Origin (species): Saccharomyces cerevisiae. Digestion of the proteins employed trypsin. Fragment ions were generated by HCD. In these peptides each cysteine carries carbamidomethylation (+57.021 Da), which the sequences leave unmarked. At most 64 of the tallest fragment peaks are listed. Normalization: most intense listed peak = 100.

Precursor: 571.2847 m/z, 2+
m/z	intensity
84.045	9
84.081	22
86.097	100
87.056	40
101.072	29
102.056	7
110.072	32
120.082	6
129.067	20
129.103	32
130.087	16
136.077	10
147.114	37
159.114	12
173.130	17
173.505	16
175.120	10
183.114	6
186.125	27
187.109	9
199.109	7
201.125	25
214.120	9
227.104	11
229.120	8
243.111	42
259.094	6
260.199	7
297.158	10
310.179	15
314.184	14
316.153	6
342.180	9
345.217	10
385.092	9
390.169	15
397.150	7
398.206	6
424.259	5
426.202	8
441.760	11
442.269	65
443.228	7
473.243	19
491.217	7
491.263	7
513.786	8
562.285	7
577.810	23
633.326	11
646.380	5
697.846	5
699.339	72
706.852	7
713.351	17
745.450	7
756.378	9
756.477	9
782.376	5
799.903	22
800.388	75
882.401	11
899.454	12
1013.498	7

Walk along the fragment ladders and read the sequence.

The precursor at m/z 571.2847 with charge 2+ has a neutral mass of 1140.555 Da.

y ladder from the C-terminus, baseline water + proton = 19.018:
y1 147.114: +128.096 = K
y2 310.179: +163.065 = Y
y3 473.243: +163.064 = Y
y5 699.339: +226.096 = a mass that would fit E + P
y6 800.388: +101.049 = T
y7 899.454: +99.066 = V
y8 1013.498: +114.044 = N
How far from the last y ion to MH+? 128.06 = a mass that would fit Q, or A + G

b ions in order from the N-terminus, measured from a proton (1.007):
b? 129.067: +128.060 = a mass that would fit Q, or A + G
b? 243.111: +114.044 = N
b? 342.180: +99.069 = V
b? 443.228: +101.048 = T

What the steps support is [128.060 Da]NVT[226.096 Da]YYK; they leave the rest open.

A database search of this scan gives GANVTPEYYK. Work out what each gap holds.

- GA: calculated 128.059, observed 128.060
- PE: calculated 226.095, observed 226.096
Total: 1140.545 Da calculated, 1140.555 Da from the precursor.

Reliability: 99%
Peak labels: imm E-H2O (84.045), imm K-NH3 (84.081), imm N (87.056), a2 (101.072), imm E (102.056), b2 (129.067), y1-H2O (129.103), y1-NH3 (130.087), imm Y (136.077), y1 (147.114), b3 (243.111), y2 (310.179), a4 (314.184), b4 (342.180), int. PEY (390.169), b5-NH3 (426.202), b5 (443.228), y3 (473.243), int. TPEY (491.217), y5 (699.339), y6-H2O (782.376), y6 (800.388), y7 (899.454), y8 (1013.498)